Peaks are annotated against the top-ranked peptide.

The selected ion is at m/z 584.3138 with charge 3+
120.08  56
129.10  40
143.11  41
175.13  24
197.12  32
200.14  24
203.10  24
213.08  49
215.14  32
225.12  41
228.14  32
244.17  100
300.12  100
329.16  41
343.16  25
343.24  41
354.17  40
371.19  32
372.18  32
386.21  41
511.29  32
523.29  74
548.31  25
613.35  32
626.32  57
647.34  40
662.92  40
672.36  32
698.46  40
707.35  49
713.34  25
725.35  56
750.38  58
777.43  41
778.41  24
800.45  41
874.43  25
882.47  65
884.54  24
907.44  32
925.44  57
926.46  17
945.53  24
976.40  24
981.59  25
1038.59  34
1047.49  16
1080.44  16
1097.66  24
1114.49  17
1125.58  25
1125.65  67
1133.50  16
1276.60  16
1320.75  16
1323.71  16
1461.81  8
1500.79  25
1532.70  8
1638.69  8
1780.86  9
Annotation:
y2 244.17
y3 343.24
y6 698.46
y9 981.59
y10 1038.59
y11 1125.65
b3 300.12
b6 626.32
b7 713.34
y10-NH3 2+ 511.29
Match: SPDVNISGPDANIKVPK (confidence 90%)
Mass error: -3.7 ppm
Share of listed intensity explained: 24%
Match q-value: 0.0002
Precursor neutral mass: 1749.920 Da
Residues the ladder does not order: S1-D3, V4-I6, P9-A11, N12-K14, P16-K17

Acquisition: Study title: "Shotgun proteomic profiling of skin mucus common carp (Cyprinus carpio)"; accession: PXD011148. The sample was prepared from Cyprinus carpio. Recorded for this sample: material: skin mucus; treatment: non-exposed control; group: non-exposed control. Protease used: trypsin. The measurements were made on TripleTOF 5600.